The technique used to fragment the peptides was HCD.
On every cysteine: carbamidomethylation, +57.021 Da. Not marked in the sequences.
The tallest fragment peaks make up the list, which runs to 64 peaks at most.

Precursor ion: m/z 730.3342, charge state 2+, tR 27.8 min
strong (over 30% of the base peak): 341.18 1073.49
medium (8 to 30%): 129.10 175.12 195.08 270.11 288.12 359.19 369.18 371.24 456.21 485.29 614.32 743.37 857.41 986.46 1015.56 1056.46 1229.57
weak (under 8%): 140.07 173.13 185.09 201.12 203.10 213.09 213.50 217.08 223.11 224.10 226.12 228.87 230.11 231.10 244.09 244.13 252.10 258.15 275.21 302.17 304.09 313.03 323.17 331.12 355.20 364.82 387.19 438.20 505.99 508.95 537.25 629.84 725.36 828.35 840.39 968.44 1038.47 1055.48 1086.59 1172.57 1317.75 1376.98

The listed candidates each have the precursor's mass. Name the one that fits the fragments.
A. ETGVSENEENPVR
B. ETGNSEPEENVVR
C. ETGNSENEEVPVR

A, ETGVSENEENPVR. b and y ions matched to peaks: 14 for A, 5 for B and 6 for C.

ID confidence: 99%
Labelled peaks: 175.12 y1, 203.10 a2, 213.09 b2-18, 217.08 SE internal, 226.12 GVS-18 internal, 231.10 b2, 244.09 EN internal, 244.13 GVS internal, 258.15 TGV internal, 270.11 b3-18, 288.12 b3, 331.12 SEN internal, 359.19 a4, 369.18 b4-18, 371.24 y3, 387.19 b4, 456.21 b5-18, 485.29 y4, 537.25 y9^2, 614.32 y5, 725.36 y6-18, 743.37 y6, 840.39 y7-17, 857.41 y7, 968.44 y8-18, 986.46 y8, 1055.48 y9-18, 1056.46 y9-17, 1073.49 y9, 1172.57 y10, 1229.57 y11